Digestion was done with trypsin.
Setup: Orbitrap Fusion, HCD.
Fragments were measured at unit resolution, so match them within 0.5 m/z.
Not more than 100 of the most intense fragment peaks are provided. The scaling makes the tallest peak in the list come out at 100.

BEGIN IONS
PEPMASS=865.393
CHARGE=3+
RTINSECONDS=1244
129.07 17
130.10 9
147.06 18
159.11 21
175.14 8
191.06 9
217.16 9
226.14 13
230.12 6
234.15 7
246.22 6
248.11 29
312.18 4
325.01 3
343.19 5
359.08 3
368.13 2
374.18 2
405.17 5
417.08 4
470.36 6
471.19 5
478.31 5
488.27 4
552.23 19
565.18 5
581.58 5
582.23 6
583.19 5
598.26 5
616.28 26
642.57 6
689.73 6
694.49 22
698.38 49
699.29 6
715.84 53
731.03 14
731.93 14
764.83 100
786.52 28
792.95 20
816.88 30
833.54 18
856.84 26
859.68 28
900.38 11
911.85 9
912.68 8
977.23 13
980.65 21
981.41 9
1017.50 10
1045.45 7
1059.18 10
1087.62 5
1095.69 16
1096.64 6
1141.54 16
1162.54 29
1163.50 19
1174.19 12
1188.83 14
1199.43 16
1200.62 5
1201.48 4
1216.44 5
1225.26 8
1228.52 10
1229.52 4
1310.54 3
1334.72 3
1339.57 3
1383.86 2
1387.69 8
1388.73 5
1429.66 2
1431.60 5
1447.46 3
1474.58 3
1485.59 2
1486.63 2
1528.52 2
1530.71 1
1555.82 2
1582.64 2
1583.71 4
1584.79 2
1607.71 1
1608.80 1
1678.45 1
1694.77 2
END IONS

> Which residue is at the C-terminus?
K, lysine.

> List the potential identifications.
SMWTEHKSPDGRTYYYNTETK
ID confidence: 99%

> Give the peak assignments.
147.06 y1+; 248.11 y2+; 478.31 y4+; 698.38 y11++; 1607.71 y13+; 1694.77 y14+; 980.65 y16++; 1095.69 y18++; 731.03 y18+++; 1188.83 y19++; 792.95 y19+++; 405.17 b3+; 900.38 b7+; 1199.43 b10+; 1059.18 b17++; 1174.19 b19++; 816.88 b20+++; 129.07 y1-H2O+; 230.12 y2-H2O+; 359.08 y3-H2O+; 488.27 b4-H2O+; 191.06 a2+; 859.68 precursor-H2O+++; 159.11 imm W; 1200.62 b10+ M+1; 1608.80 y13+ M+1

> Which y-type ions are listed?
y1, y2, y4, y11, y13, y14, y16, y18 and y19.